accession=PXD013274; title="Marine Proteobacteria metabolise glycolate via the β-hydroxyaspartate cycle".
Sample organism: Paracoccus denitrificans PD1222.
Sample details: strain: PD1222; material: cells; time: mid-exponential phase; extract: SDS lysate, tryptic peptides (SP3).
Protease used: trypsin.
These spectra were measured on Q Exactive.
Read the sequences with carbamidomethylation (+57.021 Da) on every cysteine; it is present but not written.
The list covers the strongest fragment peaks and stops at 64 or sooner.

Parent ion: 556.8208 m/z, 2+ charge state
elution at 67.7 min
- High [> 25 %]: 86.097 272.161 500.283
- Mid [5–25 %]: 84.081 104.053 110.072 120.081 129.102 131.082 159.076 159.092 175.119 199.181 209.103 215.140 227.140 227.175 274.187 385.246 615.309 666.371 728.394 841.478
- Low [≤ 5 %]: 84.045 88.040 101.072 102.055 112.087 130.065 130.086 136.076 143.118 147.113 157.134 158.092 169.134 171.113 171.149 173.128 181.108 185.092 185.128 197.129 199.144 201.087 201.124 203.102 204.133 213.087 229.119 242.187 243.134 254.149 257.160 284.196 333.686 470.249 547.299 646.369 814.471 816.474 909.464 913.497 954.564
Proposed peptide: SALLLDPEVR
Chance of being right: 0.99
Competing matches: none
PTMs: none; Chemical formula: C49H85N13O16; Precursor mass error: +3.0 ppm; Protein match: Outer membrane efflux protein (Pden_2411, A1B4Q5)
Peaks accounted for:
immonium E-H2O: 84.045
immonium L/I: 86.097
immonium D: 88.040
immonium E: 102.055
immonium R-NH3: 112.087
a2: 131.082
int AL-CO: 157.134
y1-NH3: 158.092
b2: 159.076
y1: 175.119
int DP-CO: 185.092
int AL: 185.128
int LL-CO: 199.181
int LD-CO: 201.124
int DP: 213.087
int LL: 227.175
int LD: 229.119
b3-H2O: 254.149
y2-NH3: 257.160
b3: 272.161
y2: 274.187
b4: 385.246
y4: 500.283
y5: 615.309
y6: 728.394
y7: 841.478
y8: 954.564
Looks chimeric with: HAPLAGVIGWPVAHSR, charge 3, m/z 556.64; its peaks: b2 209.103, y4 470.249, b6 547.299, b7 646.369, y6 666.371, b9 816.474, y8 909.464